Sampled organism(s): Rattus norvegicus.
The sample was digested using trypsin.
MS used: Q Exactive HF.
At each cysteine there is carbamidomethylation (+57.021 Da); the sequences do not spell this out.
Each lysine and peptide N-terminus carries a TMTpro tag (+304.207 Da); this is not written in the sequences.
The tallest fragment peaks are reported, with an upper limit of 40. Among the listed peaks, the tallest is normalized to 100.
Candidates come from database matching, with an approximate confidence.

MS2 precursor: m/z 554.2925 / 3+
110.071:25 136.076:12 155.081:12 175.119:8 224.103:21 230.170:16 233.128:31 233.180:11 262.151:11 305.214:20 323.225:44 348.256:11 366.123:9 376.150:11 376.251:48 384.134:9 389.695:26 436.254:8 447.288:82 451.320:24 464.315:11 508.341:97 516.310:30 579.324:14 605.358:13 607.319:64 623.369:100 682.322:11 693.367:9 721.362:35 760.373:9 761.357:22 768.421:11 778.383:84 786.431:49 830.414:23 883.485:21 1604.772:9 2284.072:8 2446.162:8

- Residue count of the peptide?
  It contains 10 residues.

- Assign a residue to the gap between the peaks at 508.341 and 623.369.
  Delta = 115.028; match: aspartate (D) (residue mass 115.027).

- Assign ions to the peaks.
  623.37 is y3; 508.34 is y2; 778.38 is b5; 447.29 is b2; 607.32 is b3; 786.43 is y4; 376.25 is b1; 721.36 is b4; 451.32 is y1; 761.36 is b5-17; 883.49 is y5; 305.21 is tag ion; 579.32 is a3; 605.36 is y3-18; 155.08 is internal GP; 136.08 is Imm-Y; 376.15 is internal PYD; 768.42 is y4-18; 348.26 is a1; 760.37 is b5-18; 693.37 is a4

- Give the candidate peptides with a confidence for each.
  AACNGPYDGK (very high, 99%)

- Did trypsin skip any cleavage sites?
  It has none.

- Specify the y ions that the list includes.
  y1, y2, y3, y4 and y5.